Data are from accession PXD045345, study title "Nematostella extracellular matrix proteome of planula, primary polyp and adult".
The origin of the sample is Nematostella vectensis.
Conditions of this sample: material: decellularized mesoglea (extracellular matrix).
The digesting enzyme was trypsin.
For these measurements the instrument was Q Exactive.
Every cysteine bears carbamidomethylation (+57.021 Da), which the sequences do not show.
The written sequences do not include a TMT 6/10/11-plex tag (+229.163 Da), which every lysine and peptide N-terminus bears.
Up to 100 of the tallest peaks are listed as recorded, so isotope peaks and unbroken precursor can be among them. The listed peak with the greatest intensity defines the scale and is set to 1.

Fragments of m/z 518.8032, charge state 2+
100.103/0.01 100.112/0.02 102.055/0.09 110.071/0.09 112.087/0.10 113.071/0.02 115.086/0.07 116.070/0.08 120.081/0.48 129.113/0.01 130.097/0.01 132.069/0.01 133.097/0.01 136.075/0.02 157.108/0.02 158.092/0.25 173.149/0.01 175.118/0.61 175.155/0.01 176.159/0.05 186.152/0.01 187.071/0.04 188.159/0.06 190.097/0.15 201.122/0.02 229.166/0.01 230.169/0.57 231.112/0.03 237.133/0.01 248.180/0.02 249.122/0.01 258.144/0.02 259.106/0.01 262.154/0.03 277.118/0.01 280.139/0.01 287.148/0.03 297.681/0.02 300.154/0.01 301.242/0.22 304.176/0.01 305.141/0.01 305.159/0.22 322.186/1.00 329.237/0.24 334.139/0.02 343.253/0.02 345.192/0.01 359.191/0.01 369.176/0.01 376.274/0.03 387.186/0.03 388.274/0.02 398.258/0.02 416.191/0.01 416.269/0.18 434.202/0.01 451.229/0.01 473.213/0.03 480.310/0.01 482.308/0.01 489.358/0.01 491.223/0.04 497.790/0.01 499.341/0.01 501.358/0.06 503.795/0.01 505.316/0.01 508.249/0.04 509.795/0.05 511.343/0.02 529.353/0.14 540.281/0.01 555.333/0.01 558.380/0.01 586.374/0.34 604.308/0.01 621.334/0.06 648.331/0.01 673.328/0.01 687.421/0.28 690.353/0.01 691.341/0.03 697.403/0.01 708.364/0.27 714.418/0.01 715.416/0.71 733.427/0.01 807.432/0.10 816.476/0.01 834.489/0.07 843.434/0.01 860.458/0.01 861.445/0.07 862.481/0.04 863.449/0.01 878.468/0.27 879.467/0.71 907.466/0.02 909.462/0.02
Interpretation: VSLGEFR 99%
Calculated mass: 1035.5916 Da | Precursor error: +0.3 ppm | Share of listed intensity explained: 74% | Cleavages seen: 6 of 6 | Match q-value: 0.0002 | Residues whose order the peaks leave open: none
Fragment matches: Imm-E at 102.055; Imm-R-NH3 at 112.087; Imm-F at 120.081; Imm-R at 129.113; y1-H2O at 157.108; y1-NH3 at 158.092; y1 at 175.118; internal GE at 187.071; internal SL at 201.122; cleaved tag at 230.169; internal EF-CO at 249.122; internal SLG at 258.144; internal EF-H2O at 259.106; internal EF at 277.118; internal LGE at 300.154; a1 at 301.242; y2-H2O at 304.176; y2-NH3 at 305.159; y2 at 322.186; b1 at 329.237; internal GEF at 334.139; internal SLGE at 387.186; a2 at 388.274; b2-H2O at 398.258; b2 at 416.269; y3-NH3 at 434.202; y3 at 451.229; y4-NH3 at 491.223; a3 at 501.358; y4 at 508.249; parent-H2O²⁺ at 509.795; b3-H2O at 511.343; b3 at 529.353; a4 at 558.380; b4 at 586.374; y5-NH3 at 604.308; y5 at 621.334; a5 at 687.421; y6-H2O at 690.353; y6-NH3 at 691.341; b5-H2O at 697.403; y6 at 708.364; b5 at 715.416; a6 at 834.489; b6 at 862.481